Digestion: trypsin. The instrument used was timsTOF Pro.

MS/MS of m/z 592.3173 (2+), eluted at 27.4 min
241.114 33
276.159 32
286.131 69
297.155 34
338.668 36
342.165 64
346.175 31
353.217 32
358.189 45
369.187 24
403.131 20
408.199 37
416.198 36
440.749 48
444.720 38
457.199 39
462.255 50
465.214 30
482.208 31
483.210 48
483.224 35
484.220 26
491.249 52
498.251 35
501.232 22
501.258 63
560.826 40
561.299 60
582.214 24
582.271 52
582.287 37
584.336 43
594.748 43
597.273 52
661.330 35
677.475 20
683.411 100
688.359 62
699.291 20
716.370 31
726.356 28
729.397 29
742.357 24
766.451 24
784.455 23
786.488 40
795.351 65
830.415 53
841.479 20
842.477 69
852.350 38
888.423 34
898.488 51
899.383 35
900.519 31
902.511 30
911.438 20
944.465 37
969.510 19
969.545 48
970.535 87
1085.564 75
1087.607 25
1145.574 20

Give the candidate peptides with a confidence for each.
#1 VDAGGTVILTTH, firm, 99%

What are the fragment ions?
m/z 683.411: y_6
m/z 898.488: y_9
m/z 440.749: y_9-H2O++
m/z 969.545: y_10
m/z 584.336: y_5
m/z 582.287: b_7-H2O
m/z 483.224: b_6-H2O
m/z 766.451: y_7-H2O
m/z 784.455: y_7
m/z 501.232: b_6
m/z 841.479: y_8

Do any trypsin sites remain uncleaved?
None present.

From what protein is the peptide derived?
ABC transporter ATP-binding protein (CCNA_00881, A0A0H3C816), residues 185 to 196.